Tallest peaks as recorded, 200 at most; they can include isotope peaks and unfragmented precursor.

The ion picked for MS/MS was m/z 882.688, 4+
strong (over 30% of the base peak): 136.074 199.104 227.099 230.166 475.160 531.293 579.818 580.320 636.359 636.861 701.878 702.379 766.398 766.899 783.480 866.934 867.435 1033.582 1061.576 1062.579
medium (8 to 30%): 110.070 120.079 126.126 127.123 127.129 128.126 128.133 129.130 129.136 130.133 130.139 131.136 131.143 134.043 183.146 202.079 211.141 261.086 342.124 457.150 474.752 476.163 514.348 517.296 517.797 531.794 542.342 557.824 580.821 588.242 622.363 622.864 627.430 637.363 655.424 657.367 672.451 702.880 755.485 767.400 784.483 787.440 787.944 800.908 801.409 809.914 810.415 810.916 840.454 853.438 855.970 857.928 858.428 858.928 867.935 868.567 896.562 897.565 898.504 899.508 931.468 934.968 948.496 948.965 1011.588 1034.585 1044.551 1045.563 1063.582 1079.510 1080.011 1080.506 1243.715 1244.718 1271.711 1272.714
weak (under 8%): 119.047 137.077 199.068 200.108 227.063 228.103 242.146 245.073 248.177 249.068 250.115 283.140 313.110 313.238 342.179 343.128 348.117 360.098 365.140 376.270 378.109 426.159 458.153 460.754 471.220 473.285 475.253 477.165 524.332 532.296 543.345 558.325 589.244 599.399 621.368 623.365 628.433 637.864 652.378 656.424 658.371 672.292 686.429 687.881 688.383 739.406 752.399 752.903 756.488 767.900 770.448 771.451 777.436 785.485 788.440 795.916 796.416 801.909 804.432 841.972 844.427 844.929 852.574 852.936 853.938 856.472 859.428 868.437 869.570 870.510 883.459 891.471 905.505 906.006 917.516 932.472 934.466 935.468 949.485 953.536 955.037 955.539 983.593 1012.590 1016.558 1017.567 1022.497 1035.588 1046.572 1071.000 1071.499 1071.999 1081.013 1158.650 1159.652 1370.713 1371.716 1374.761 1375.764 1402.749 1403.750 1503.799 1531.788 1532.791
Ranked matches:
1. [TMT6plex]-YREVNGLPIMESNYFDPSK[TMT6plex]IQLPEDD: 99%
Modifications: a TMT 6/10/11-plex tag on the N-terminus and a TMT 6/10/11-plex tag on K19; Bond coverage: 16 of 25; Protein match: NADH dehydrogenase [ubiquinone] 1 beta subcomplex subunit 11, mitochondrial (Ndufb11, O09111); Position in protein: 126-151; Precursor neutral mass: 3526.723 Da; Order not shown by the fragments: Y1-V4, Y14-D16, P17-Q21
Assignments:
120.079 → imm(F)
126.126 → reporter
127.123 → reporter
127.129 → reporter
128.126 → reporter
128.133 → reporter
129.130 → reporter
129.136 → reporter
130.133 → reporter
130.139 → reporter
131.136 → reporter
131.143 → reporter
134.043 → y1
136.074 → imm(Y)
137.077 → imm(Y) isotope
183.146 → internal-LP-CO
199.104 → internal-PE-CO
200.108 → internal-PE-CO isotope
202.079 → internal-SN
211.141 → internal-LP
227.063 → internal-ED-H2O
227.099 → internal-PE
228.103 → internal-PE isotope
230.166 → intact tag
242.146 → internal-IQ
245.073 → internal-ED
249.068 → y2
261.086 → internal-ME
342.124 → internal-PED
342.179 → internal-PIM
343.128 → internal-PED isotope
348.117 → internal-MES
360.098 → y3-H2O
365.140 → internal-SNY
378.109 → y3
426.159 → internal-YFD
457.150 → y4-H2O
458.153 → y4-H2O isotope
471.220 → internal-PIME
474.752 → b6++
475.160 → y4
475.253 → b6++ isotope
476.163 → y4 isotope
477.165 → y4 2nd isotope
524.332 → internal-PSK[TMT6plex]-H2O
531.293 → b7++
531.794 → b7++ isotope
532.296 → b7++ 2nd isotope
542.342 → internal-PSK[TMT6plex]
543.345 → internal-PSK[TMT6plex] isotope
579.818 → b8++
580.320 → b8++ isotope
580.821 → b8++ 2nd isotope
588.242 → y5
589.244 → y5 isotope
599.399 → internal-K[TMT6plex]IQ
636.359 → b9++
636.861 → b9++ isotope
637.363 → b9++ 2nd isotope
637.864 → b9++ 3rd isotope
655.424 → internal-PSK[TMT6plex]I
656.424 → internal-PSK[TMT6plex]I isotope
657.367 → internal-DPSK[TMT6plex]
658.371 → internal-DPSK[TMT6plex] isotope
672.292 → internal-PIMESN
686.429 → internal-SK[TMT6plex]IQ
701.878 → b10++
702.379 → b10++ isotope
702.880 → b10++ 2nd isotope
766.398 → b11++
766.899 → b11++ isotope
767.400 → b11++ 2nd isotope
767.900 → b11++ 3rd isotope
777.436 → b4
783.480 → internal-PSK[TMT6plex]IQ
784.483 → internal-PSK[TMT6plex]IQ isotope
785.485 → internal-PSK[TMT6plex]IQ 2nd isotope
800.908 → b12-H2O++
801.409 → b12-H2O++ isotope
801.909 → b12-H2O++ 2nd isotope
809.914 → b12++
810.415 → b12++ isotope
810.916 → b12++ 2nd isotope
857.928 → b13-H2O++
858.428 → b13-NH3++
858.928 → b13-NH3++ isotope
859.428 → b13-NH3++ 2nd isotope
866.934 → b13++
867.435 → b13++ isotope
867.935 → b13++ 2nd isotope
868.437 → b13++ 3rd isotope
891.471 → b5
896.562 → internal-PSK[TMT6plex]IQL
897.565 → internal-PSK[TMT6plex]IQL isotope
931.468 → b6-NH3
932.472 → b6-NH3 isotope
948.496 → b6
1033.582 → a7
1034.585 → a7 isotope
1035.588 → a7 2nd isotope
1044.551 → b7-NH3
1045.563 → b7-NH3 isotope
1046.572 → b7-NH3 2nd isotope
1061.576 → b7
1062.579 → b7 isotope
1063.582 → b7 2nd isotope
1071.000 → b16-NH3++
1071.499 → b16-NH3++ isotope
1071.999 → b16-NH3++ 2nd isotope
1079.510 → b16++
1080.011 → b16++ isotope
1080.506 → b16++ 2nd isotope
1081.013 → b16++ 3rd isotope
1243.715 → a9
1244.718 → a9 isotope
1271.711 → b9
1272.714 → b9 isotope
1370.713 → y10
1371.716 → y10 isotope
1374.761 → a10
1375.764 → a10 isotope
1402.749 → b10
1403.750 → b10 isotope
1503.799 → a11
1531.788 → b11
1532.791 → b11 isotope

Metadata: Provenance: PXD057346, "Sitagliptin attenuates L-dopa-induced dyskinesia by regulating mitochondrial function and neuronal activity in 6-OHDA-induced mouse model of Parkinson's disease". Biological source: Mus musculus. Digestion protease: trypsin. Acquisition: HCD on Orbitrap Exploris 240.